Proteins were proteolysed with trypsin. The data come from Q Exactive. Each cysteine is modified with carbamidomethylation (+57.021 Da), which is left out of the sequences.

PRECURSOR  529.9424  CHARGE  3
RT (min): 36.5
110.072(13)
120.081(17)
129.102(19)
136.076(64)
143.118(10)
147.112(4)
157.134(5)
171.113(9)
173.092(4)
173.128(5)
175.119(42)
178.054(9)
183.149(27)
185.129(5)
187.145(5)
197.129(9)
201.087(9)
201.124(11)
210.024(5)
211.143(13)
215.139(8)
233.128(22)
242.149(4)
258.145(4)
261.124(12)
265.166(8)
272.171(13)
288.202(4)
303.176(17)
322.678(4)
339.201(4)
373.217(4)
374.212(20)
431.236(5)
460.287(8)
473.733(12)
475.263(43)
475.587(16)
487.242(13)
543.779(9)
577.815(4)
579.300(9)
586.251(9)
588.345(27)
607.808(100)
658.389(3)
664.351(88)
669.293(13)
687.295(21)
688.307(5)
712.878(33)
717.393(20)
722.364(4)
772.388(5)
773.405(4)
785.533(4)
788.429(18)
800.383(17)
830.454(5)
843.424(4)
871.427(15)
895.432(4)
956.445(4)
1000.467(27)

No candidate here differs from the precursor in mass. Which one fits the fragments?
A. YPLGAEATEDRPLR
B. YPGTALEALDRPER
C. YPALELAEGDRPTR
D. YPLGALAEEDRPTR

YPLGALAEEDRPTR, labeled D.

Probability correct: 99%
Annotation:
ion	m/z
y11++	607.808
y12++	664.351
imm. Y	136.076
y1	175.119
y13++	712.878
PL-CO internal	183.149
a2	233.128
b3	374.212
y13+++	475.587
PL internal	211.143
y8++	487.242
b2	261.124
LG-CO internal	143.118
y9++	543.779
AE internal	201.087
LG internal	171.113
y10++	579.300
y4++	265.166
AL internal	185.129
b4	431.236
AL-CO internal	157.134
AE-CO internal	173.092
y5++	322.678
PLGA internal	339.201
y3	373.217
y8-NH3	956.445
LGA internal	242.149
y6	773.405
Probably mixed in: ARNDETLAELTAGAR, 3+, precursor 529.94. Ions: y3 303.176, y5 475.263, y6 588.345, y7 717.393, y8 788.429, b8 871.427, b9 1000.467